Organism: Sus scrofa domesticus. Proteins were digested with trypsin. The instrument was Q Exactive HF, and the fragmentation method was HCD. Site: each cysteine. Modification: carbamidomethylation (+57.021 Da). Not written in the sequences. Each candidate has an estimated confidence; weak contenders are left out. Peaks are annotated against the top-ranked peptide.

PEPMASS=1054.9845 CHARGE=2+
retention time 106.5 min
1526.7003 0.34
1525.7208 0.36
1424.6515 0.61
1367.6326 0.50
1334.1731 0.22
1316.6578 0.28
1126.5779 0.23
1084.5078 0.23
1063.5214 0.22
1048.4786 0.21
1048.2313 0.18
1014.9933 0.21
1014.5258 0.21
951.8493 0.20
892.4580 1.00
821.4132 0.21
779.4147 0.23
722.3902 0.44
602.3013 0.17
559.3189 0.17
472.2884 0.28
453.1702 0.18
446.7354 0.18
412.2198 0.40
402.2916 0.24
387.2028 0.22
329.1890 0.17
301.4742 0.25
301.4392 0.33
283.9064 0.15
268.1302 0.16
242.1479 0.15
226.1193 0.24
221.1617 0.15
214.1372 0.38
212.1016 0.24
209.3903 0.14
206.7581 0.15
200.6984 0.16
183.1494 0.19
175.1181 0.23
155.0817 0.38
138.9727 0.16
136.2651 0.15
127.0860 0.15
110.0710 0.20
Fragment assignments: 175.1181 y1, 472.2884 y4, 559.3189 y5, 1084.5078 y9, 1367.6326 y11, 1424.6515 y12, 1525.7208 y13, 212.1016 b2, 453.1702 b5-H2O
Proposed sequence: NPDGSITGPWCYTTSPTVR [strong, 90%]
PTMs: only the fixed ones; Calculated mass: 2107.9633 Da; Error: -4.2 ppm; Backbone bonds with an ion: 8 of 18; Measured neutral mass: 2107.954 Da